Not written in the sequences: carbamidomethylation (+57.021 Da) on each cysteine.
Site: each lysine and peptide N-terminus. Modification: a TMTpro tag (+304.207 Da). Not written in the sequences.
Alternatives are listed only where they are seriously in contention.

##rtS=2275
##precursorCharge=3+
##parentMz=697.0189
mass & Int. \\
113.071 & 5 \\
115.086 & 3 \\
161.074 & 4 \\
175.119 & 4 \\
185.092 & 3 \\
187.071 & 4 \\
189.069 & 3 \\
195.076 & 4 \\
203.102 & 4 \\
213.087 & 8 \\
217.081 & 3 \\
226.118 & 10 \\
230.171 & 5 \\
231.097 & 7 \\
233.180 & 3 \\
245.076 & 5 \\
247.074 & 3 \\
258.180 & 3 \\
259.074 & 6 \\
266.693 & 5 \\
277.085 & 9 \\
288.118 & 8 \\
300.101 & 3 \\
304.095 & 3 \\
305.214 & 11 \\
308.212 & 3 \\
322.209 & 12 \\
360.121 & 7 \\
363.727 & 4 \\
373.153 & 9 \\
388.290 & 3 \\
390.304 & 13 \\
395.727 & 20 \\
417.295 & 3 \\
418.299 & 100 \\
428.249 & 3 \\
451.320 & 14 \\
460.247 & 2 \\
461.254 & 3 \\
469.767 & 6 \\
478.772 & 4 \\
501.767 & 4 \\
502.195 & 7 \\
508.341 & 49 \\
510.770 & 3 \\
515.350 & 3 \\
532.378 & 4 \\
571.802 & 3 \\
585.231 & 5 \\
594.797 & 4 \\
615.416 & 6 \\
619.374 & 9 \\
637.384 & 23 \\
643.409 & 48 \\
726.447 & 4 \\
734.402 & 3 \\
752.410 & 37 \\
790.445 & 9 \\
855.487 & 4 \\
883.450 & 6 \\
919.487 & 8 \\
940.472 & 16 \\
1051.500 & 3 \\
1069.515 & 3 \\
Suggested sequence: LPQM[Oxidation]ETEGMDEGK, almost certain
Molecular formula: C75[13C]14H147N17[15N]4O31S2; Calculated mass: 2088.0364 Da; Mass error: -0.7 ppm; Share of listed intensity explained: 78%; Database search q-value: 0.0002
What each peak is: 451.32 y1 +K, 508.34 y2 +G, 637.38 y3 +E, 752.41 y4 +D, 883.45 y5 +M, 940.47 y6 +G, 1069.52 y7 +E, 418.30 b1 +L, 515.35 b2 +P, 643.41 b3 +Q, 790.45 b4 +M[Oxidation], 919.49 b5 +E, 619.37 y3-H2O, 734.40 y4-H2O, 1051.50 y7-H2O, 726.45 b4-CH4SO, 855.49 b5-CH4SO, 390.30 a1, 615.42 a3, 161.07 internal-GM-CO, 187.07 internal-EG, 189.07 internal-GM, 203.10 internal-ET-CO, 213.09 internal-ET-H2O, 217.08 internal-DE-CO, 226.12 internal-PQ, 231.10 internal-ET, 245.08 internal-DE, 247.07 internal-MD, 259.07 internal-M[Oxidation]E-H2O, 277.09 internal-M[Oxidation]E, 288.12 internal-TEG, 304.10 internal-GMD, 373.15 internal-PQM[Oxidation], 502.20 internal-PQM[Oxidation]E, 305.21 cleaved tag

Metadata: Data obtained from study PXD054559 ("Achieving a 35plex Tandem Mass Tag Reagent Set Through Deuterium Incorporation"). Taxon: Homo sapiens. Sample details: material: cells. Peptides were produced with trypsin as the protease. Peptides were fragmented with HCD.